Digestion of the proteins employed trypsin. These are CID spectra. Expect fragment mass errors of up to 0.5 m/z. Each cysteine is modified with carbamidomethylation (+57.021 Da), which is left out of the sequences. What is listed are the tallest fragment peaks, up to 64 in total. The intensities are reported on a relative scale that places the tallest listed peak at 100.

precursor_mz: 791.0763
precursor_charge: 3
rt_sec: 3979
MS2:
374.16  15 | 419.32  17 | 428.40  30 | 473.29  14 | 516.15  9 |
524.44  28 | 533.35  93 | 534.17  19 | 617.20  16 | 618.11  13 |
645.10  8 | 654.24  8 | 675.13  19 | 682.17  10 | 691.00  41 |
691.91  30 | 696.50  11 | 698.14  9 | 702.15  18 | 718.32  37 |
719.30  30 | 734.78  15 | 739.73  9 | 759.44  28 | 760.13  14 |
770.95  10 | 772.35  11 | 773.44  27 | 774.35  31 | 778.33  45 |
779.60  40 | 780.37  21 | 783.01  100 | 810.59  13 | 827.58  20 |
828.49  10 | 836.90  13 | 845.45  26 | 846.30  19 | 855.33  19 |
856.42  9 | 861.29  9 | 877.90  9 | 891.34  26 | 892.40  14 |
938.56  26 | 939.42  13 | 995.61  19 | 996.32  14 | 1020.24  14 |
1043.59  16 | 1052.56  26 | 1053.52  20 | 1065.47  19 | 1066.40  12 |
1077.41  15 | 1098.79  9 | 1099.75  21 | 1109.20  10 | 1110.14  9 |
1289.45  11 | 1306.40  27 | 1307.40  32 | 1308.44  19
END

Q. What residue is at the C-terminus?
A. It is arginine (R).

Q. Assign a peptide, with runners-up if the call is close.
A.
1. GPLNNWATHLSDPLHTTILDR (prob. 0.99)

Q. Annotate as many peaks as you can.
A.
m/z 516.15: y4
m/z 617.20: y5 +T
m/z 718.32: y6 +T
m/z 855.33: y7 +H
m/z 1065.47: y9 +PL
m/z 533.35: y9^2+
m/z 691.00: y12^2+ +LSD
m/z 759.44: y13^2+ +H
m/z 845.45: y15^2+ +AT
m/z 938.56: y16^2+ +W
m/z 995.61: y17^2+ +N
m/z 1052.56: y18^2+ +N
m/z 1109.20: y19^2+ +L
m/z 682.17: b6
m/z 1306.40: b12
m/z 827.58: b15^2+ +PLH
m/z 877.90: b16^2+ +T
m/z 654.24: b12^2+ or a6
m/z 702.15: b13^2+ or y18^3+
m/z 856.42: y7 13C
m/z 1066.40: y9 13C

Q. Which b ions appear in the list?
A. b6, b12, b15 and b16.

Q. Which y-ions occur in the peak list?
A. y4, y5, y6, y7, y9, y12, y13, y15, y16, y17, y18 and y19.

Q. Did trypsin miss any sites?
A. Zero.

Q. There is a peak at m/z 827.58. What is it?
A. That's b15^2+ at m/z 827.58, in other words the first 15 residues (GPLNNWATHLSDPLH), charge 2+.